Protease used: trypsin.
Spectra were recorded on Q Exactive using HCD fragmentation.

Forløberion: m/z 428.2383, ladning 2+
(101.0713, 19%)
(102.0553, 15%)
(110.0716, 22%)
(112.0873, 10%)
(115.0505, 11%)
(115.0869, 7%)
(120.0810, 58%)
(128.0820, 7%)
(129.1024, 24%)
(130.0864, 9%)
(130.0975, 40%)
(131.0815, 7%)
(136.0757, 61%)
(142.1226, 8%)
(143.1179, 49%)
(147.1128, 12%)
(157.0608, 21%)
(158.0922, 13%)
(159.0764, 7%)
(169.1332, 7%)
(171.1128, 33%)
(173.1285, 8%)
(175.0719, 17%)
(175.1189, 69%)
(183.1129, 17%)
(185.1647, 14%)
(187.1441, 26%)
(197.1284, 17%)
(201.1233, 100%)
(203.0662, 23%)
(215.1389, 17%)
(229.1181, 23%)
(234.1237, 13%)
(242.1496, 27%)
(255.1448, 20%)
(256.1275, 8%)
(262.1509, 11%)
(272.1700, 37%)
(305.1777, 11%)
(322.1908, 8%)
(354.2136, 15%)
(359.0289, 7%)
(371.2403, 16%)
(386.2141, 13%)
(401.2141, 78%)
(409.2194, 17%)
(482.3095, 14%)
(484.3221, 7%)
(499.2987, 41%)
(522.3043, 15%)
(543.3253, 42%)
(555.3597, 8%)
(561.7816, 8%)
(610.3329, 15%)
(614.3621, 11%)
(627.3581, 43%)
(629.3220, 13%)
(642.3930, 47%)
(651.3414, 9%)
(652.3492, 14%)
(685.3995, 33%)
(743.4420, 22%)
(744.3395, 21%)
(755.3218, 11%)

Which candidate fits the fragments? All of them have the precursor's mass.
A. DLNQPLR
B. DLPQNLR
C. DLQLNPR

Answer: C
Matched b and y ions by option: 3 for A, 3 for B and 6 for C.

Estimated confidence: 98%
Annotation: 101.0713 (Imm-Q); 112.0873 (Imm-R-NH3); 158.0922 (y1-NH3); 175.1189 (y1); 201.1233 (a2); 229.1181 (b2); 255.1448 (y2-NH3); 272.1700 (y2); 386.2141 (y3); 499.2987 (y4); 610.3329 (y5-NH3); 627.3581 (y5)